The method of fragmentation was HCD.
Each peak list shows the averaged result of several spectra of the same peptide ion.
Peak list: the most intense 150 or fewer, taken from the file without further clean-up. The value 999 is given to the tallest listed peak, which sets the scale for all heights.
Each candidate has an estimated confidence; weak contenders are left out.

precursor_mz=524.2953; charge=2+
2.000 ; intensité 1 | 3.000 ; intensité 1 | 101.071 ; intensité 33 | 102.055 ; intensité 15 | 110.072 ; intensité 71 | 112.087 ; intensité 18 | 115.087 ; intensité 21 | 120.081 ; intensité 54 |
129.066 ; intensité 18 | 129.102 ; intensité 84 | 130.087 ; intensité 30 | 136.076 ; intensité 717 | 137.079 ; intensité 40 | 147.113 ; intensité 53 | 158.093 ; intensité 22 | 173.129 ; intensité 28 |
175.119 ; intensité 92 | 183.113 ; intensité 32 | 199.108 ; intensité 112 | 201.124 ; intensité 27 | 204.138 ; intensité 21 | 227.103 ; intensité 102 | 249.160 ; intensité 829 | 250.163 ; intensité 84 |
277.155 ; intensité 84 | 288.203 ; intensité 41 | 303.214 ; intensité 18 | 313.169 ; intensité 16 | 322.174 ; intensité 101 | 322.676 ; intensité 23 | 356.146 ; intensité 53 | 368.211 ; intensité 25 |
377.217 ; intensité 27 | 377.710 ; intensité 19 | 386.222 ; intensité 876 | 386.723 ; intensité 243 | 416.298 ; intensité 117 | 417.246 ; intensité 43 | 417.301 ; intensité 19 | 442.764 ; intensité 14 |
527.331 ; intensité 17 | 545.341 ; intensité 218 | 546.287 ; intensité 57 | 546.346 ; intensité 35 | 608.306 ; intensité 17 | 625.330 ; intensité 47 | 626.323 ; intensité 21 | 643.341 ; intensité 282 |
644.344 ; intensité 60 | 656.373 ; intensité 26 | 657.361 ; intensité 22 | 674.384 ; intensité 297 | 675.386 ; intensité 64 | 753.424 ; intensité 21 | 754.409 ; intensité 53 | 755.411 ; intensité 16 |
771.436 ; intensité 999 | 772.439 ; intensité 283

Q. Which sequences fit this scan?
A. YIPEELRK 0.99

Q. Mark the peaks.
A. 102.055 = imm. E, 112.087 = imm. R-17, 129.102 = y1-18, 130.087 = y1-17, 136.076 = imm. Y, 137.079 = imm. Y isotope, 147.113 = y1, 199.108 = internal PE-28, 227.103 = internal PE, 249.160 = a2, 250.163 = a2 isotope, 277.155 = b2, 303.214 = y2, 356.146 = internal PEE, 377.217 = y6-18(2+), 377.710 = y6-17(2+), 386.222 = y6(2+), 386.723 = y6(2+) isotope, 416.298 = y3, 417.301 = y3 isotope, 442.764 = y7(2+), 527.331 = y4-18, 545.341 = y4, 546.346 = y4 isotope, 625.330 = internal PEELR, 626.323 = internal PEELR isotope, 656.373 = y5-18, 657.361 = y5-17, 674.384 = y5, 675.386 = y5 isotope, 753.424 = y6-18, 754.409 = y6-17, 755.411 = y6-17 isotope, 771.436 = y6, 772.439 = y6 isotope

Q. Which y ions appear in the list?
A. y1, y2, y3, y4, y5, y6 and y7.

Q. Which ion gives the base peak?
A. The m/z 771.436 peak is y6, meaning the last 6 residues (PEELRK), charge 1+.

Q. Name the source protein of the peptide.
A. Fumarate hydratase class I, aerobic (fumA, P0AC33), residues 345 to 352.